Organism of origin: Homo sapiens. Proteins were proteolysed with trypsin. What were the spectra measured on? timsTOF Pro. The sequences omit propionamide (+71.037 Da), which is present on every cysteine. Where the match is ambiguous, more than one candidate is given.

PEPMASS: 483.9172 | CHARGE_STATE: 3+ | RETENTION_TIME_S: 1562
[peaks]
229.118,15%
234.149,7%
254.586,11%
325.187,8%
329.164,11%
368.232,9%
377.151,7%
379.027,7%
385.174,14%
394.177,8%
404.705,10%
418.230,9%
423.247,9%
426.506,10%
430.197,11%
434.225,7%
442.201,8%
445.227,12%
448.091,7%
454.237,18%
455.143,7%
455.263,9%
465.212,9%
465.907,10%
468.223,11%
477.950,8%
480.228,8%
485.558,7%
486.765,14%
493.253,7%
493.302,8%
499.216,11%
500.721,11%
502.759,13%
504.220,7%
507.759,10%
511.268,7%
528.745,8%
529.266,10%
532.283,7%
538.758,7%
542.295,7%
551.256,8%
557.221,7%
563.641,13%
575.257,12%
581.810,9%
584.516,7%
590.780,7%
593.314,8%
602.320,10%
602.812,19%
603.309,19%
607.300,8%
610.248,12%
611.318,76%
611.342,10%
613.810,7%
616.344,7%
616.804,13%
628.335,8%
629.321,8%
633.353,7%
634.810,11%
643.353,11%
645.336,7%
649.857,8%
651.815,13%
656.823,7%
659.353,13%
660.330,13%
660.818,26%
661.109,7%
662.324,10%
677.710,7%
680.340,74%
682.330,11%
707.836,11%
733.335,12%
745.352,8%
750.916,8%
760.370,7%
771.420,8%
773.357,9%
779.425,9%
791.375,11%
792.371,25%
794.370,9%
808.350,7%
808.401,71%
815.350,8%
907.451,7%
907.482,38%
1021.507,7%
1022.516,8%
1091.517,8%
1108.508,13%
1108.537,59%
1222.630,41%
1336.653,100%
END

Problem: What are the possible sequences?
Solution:
  LDLSNVQSKCGSK, high

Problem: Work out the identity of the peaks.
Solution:
mz,ion
234.15,y2+
465.21,y4+
593.31,y5+
680.34,y6+
808.40,y7+
404.71,y7++
907.48,y8+
454.24,y8++
1021.51,y9+
511.27,y9++
1108.54,y10+
611.32,y11++
1336.65,y12+
229.12,b2+
662.32,y6-H2O+
791.38,y7-NH3+
445.23,y8-H2O++
1091.52,y10-NH3+
602.32,y11-H2O++
602.81,y11-NH3++
430.20,internal DLSN
603.31,y11-NH3++ M+1
1022.52,y9+ M+1